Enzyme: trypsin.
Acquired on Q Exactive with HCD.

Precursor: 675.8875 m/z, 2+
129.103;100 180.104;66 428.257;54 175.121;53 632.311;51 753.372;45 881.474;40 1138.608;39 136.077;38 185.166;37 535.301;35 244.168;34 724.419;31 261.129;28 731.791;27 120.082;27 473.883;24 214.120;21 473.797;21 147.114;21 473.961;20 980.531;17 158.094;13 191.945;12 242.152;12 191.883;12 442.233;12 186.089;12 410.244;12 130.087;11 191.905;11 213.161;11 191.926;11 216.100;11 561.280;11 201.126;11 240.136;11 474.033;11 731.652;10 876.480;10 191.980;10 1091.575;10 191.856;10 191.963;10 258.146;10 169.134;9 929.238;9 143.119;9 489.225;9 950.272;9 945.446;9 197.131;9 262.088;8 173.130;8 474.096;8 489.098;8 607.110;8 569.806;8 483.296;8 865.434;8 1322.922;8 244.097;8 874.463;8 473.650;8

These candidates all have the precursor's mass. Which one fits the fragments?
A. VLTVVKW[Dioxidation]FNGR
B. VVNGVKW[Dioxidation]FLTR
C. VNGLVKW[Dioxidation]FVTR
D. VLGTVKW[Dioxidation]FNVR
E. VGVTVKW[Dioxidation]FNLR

Selected: D, VLGTVKW[Dioxidation]FNVR.

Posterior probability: 0.90
Explained peaks:
ion	m/z
immonium F	120.082
y1-NH3	158.094
y1	175.121
a2	185.166
b2	213.161
internal-GTV-H2O	240.136
internal-GTV	258.146
y4	535.301
y9++	569.806
y5	753.372
y6	881.474
y7	980.531
y9	1138.608